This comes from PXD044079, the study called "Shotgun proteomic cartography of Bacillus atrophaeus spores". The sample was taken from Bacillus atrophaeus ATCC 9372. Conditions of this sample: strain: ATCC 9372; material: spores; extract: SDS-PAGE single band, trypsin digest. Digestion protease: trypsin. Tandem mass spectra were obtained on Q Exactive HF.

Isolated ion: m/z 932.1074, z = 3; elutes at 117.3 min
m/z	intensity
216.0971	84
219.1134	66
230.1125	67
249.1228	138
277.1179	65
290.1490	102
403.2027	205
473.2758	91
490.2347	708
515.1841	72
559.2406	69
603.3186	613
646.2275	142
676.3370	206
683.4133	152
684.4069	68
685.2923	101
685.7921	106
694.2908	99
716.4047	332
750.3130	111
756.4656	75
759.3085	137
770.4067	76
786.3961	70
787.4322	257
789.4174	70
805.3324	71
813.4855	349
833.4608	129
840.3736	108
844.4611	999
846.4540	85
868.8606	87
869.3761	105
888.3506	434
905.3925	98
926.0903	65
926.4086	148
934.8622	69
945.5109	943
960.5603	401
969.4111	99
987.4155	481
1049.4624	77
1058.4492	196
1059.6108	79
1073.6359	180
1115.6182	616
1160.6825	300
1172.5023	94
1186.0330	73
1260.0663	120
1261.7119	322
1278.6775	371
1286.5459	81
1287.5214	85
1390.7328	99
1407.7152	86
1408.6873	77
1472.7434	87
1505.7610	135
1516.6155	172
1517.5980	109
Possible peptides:
- DFDHMLEVANNTEYGLTGALLSNNR, probability 0.99
Formula: C119H184N34O42S
Calculated mass: 2793.3028 Da
Mass error: -0.9 ppm
Intensity explained: 64%
Backbone bonds with an ion: 19 of 24
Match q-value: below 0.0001
Protein match: 1-pyrroline-5-carboxylate dehydrogenase (rocA, A0ABM5LUC8)
Protein positions: 429-453
Species: Bacillus atrophaeus
Observed mass: 2793.300 Da
Order not shown by the fragments: D1-H4, N23-R25
Assigned peaks: 216.0971 (int(NT)) | 230.1125 (int(TGA)) | 403.2027 (y3) | 490.2347 (y4) | 515.1841 (b4) | 603.3186 (y5) | 646.2275 (b5) | 685.2923 (b12-H2O^2) | 685.7921 (b12-NH3^2) | 694.2908 (b12^2) | 716.4047 (y6) | 750.3130 (b13-NH3^2) | 759.3085 (b6) | 770.4067 (y7-NH3) | 787.4322 (y7) | 844.4611 (y8) | 868.8606 (b15^2) | 888.3506 (b7) | 926.0903 (p-H2O^3) | 945.5109 (y9) | 969.4111 (b8-H2O) | 987.4155 (b8) | 1058.4492 (b9) | 1115.6182 (y11) | 1172.5023 (b10) | 1278.6775 (y12) | 1286.5459 (b11) | 1407.7152 (y13) | 1516.6155 (b13)